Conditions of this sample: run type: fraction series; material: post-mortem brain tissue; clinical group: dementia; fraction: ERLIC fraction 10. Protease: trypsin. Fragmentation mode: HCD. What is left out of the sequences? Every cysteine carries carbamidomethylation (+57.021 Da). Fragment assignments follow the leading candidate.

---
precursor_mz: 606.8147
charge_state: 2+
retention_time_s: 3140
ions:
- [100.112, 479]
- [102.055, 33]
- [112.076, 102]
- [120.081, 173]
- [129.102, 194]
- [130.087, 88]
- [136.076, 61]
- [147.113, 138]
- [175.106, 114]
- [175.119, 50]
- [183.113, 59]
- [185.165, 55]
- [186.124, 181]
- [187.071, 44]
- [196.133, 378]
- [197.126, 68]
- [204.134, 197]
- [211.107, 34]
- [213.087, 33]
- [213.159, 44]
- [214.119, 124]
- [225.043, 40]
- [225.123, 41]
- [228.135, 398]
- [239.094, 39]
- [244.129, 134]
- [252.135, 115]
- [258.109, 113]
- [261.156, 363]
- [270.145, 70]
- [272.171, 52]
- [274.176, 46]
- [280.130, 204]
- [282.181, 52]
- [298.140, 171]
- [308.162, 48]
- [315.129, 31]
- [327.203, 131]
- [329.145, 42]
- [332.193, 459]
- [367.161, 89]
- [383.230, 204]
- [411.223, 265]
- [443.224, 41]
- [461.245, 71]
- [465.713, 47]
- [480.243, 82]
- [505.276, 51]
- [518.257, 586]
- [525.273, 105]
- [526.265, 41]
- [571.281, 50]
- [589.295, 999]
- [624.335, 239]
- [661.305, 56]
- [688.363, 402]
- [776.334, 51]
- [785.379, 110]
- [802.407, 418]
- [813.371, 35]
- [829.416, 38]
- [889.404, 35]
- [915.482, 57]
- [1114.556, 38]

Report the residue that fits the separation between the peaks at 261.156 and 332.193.
The spacing comes out at 71.037. That corresponds to alanine (A), residue mass 71.037.

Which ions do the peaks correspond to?
E immonium = 102.055, y1-18 = 129.102, y1-17 = 130.087, y1 = 147.113, VL-28 internal = 185.165, y2-18 = 186.124, GE internal = 187.071, y2 = 204.134, VL internal = 213.159, NV internal = 214.119, LN internal = 228.135, y3-17 = 244.129, AGE internal = 258.109, y3 = 261.156, a3 = 270.145, b3-18 = 280.130, b3 = 298.140, GEAG internal = 315.129, VLN internal = 327.203, AGEA internal = 329.145, y4 = 332.193, a4 = 383.230, b4 = 411.223, y5-18 = 443.224, y6 = 518.257, b5 = 525.273, y7-18 = 571.281, y7 = 589.295, b6 = 624.335, y8 = 688.363, y9-17 = 785.379, y9 = 802.407, y10 = 915.482

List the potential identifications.
(-17.03)-QSVLNVAGEAGGK
How sure: 0.99

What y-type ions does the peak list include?
y1, y2, y3, y4, y6, y7, y8, y9 and y10.

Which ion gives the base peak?
The m/z 589.295 peak is y7, meaning the last 7 residues (AGEAGGK), charge 1+.

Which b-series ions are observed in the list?
b3, b4, b5 and b6.

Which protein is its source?
Sodium-dependent neutral amino acid transporter SLC6A17 (SLC6A17, Q9H1V8), residues 35 to 47.